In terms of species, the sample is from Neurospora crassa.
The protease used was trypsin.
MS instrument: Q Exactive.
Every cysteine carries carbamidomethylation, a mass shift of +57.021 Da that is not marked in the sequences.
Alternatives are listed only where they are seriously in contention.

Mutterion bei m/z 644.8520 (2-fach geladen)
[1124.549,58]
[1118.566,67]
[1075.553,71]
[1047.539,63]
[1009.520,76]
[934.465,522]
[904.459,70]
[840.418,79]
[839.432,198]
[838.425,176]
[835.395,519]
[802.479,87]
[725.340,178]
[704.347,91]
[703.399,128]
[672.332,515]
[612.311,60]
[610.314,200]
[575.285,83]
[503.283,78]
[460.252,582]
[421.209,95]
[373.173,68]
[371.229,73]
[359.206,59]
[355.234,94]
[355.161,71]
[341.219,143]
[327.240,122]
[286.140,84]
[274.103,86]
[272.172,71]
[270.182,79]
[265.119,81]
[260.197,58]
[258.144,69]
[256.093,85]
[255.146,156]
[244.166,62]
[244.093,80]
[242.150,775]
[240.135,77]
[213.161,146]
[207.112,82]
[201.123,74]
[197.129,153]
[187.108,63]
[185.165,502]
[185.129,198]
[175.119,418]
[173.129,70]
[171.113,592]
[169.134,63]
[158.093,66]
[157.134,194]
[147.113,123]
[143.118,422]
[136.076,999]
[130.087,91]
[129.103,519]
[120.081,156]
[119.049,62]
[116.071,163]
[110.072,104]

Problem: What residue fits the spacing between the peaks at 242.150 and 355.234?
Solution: The separation is 113.084, consistent with leucine or isoleucine (L/I) at residue mass 113.084.

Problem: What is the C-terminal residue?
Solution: Arginine, R.

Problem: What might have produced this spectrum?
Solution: GLAIVYPDTSPR
Confidence: 99%

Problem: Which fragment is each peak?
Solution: 136.076 is immonium Y, 143.118 is a2, 157.134 is int LA-CO, 158.093 is y1-NH3, 171.113 is b2, 175.119 is y1, 185.129 is int LA, 185.165 is int IV-CO, 213.161 is int IV, 242.150 is b3, 255.146 is y2-NH3, 272.172 is y2, 286.140 is int TSP, 327.240 is a4, 355.234 is b4, 359.206 is y3, 460.252 is y4, 575.285 is y5, 672.332 is y6, 835.395 is y7, 934.465 is y8, 1047.539 is y9

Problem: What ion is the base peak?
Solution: m/z 136.076 is assigned as immonium Y, that is, the immonium ion of tyrosine.

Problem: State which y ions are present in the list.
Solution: y1, y2, y3, y4, y5, y6, y7, y8 and y9.